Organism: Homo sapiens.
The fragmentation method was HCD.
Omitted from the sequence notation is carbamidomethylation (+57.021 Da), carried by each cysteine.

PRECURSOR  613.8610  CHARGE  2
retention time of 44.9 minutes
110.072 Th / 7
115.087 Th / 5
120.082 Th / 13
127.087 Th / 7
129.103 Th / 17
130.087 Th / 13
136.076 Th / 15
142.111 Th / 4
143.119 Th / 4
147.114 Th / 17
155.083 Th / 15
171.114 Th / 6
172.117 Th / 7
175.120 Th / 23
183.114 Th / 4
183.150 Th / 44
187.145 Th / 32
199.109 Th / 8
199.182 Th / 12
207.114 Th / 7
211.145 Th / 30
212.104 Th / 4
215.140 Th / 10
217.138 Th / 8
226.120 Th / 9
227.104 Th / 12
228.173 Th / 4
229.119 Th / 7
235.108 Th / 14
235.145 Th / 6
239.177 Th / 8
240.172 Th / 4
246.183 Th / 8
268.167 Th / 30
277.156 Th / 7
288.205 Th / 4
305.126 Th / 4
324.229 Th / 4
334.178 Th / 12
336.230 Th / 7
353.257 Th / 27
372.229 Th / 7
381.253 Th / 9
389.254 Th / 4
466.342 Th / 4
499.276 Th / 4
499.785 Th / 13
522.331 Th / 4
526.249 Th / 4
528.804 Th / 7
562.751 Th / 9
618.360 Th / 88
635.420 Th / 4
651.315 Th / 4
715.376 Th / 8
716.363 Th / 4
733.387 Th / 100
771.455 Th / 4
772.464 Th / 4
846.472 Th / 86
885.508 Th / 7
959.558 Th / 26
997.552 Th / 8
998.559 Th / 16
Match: LGPLLDGTATLR
ID confidence: 99%
PTMs: none | Formula: C54H95N15O17 | Bond coverage: 8 of 11 | Organism: Homo sapiens | Residues whose order the peaks leave open: L1-G2, G7-A9
Explained peaks:
110.072 Th / 7 ?
115.087 Th / 5 ?
120.082 Th / 13 ?
127.087 Th / 7 internal GP-CO
129.103 Th / 17 ?
130.087 Th / 13 ?
136.076 Th / 15 ?
142.111 Th / 4 ?
143.119 Th / 4 a2
147.114 Th / 17 ?
155.083 Th / 15 internal GP
171.114 Th / 6 b2
172.117 Th / 7 ?
175.120 Th / 23 y1
183.114 Th / 4 ?
183.150 Th / 44 internal PL-CO
187.145 Th / 32 internal TL-CO
199.109 Th / 8 ?
199.182 Th / 12 ?
207.114 Th / 7 ?
211.145 Th / 30 internal PL
212.104 Th / 4 ?
215.140 Th / 10 internal TL
217.138 Th / 8 ?
226.120 Th / 9 ?
227.104 Th / 12 ?
228.173 Th / 4 ?
229.119 Th / 7 internal LD
235.108 Th / 14 ?
235.145 Th / 6 ?
239.177 Th / 8 ?
240.172 Th / 4 a3
246.183 Th / 8 ?
268.167 Th / 30 b3
277.156 Th / 7 ?
288.205 Th / 4 y2
305.126 Th / 4 ?
324.229 Th / 4 internal PLL
334.178 Th / 12 ?
336.230 Th / 7 ?
353.257 Th / 27 a4
372.229 Th / 7 y3-NH3
381.253 Th / 9 b4
389.254 Th / 4 y3
466.342 Th / 4 ?
499.276 Th / 4 ?
499.785 Th / 13 ?
522.331 Th / 4 ?
526.249 Th / 4 ?
528.804 Th / 7 y10²⁺
562.751 Th / 9 ?
618.360 Th / 88 y6
635.420 Th / 4 ?
651.315 Th / 4 ?
715.376 Th / 8 y7-H2O
716.363 Th / 4 y7-NH3
733.387 Th / 100 y7
771.455 Th / 4 ?
772.464 Th / 4 ?
846.472 Th / 86 y8
885.508 Th / 7 ?
959.558 Th / 26 y9
997.552 Th / 8 ?
998.559 Th / 16 ?